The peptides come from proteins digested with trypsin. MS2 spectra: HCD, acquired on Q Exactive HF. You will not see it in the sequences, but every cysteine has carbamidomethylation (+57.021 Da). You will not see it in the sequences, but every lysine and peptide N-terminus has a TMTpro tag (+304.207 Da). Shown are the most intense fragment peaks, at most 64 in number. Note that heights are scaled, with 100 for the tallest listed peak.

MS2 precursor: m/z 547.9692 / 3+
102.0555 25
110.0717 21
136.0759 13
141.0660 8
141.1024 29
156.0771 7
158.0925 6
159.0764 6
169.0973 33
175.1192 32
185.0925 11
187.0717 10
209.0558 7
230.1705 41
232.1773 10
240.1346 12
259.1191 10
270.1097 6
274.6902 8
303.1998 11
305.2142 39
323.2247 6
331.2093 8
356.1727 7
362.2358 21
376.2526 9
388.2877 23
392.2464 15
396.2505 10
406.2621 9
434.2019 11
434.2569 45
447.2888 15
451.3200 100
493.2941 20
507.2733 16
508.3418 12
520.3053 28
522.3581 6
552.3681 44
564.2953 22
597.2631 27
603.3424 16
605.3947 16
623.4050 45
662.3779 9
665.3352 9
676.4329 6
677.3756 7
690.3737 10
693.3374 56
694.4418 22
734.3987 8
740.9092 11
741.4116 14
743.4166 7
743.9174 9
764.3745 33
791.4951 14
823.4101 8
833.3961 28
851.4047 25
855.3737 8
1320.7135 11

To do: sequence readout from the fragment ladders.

With m/z 547.9692 and charge 3+, the precursor has a neutral mass of 1640.886 Da.

The y ladder begins at 19.018 (water plus a proton) and is read from the C-terminus:
y1 451.3200: +432.3022 = K(+304.21)
y2 552.3681: +101.0481 = T
y3 623.4050: +71.0369 = A
y4 694.4418: +71.0368 = A
y5 791.4951: +97.0533 = P
Whole peptide (MH+) minus the last y ion: 850.40 = a stretch that the mass alone does not identify

b fragments, read from the N-terminus, starting with one proton (1.007):
b1 392.2464: +391.2391 = S with the terminal +304.21
b2 507.2733: +115.0269 = D
b3 564.2953: +57.0220 = G
b4 693.3374: +129.0421 = E
b5 764.3745: +71.0371 = A
b6 851.4047: +87.0302 = S

It matches SDGEASPAATK, which is 1640.887 Da by calculation.

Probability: 99%
Assigned peaks:
451.3200 → y1
693.3374 → b4
623.4050 → y3
552.3681 → y2
305.2142 → tag ion
764.3745 → b5
833.3961 → b6-H2O
102.0555 → Imm-E
851.4047 → b6
694.4418 → y4
564.2953 → b3
605.3947 → y3-H2O
507.2733 → b2
392.2464 → b1
791.4951 → y5
240.1346 → int(PAA)
303.1998 → y3-H2O^2+
396.2505 → y5^2+
823.4101 → a6
676.4329 → y4-H2O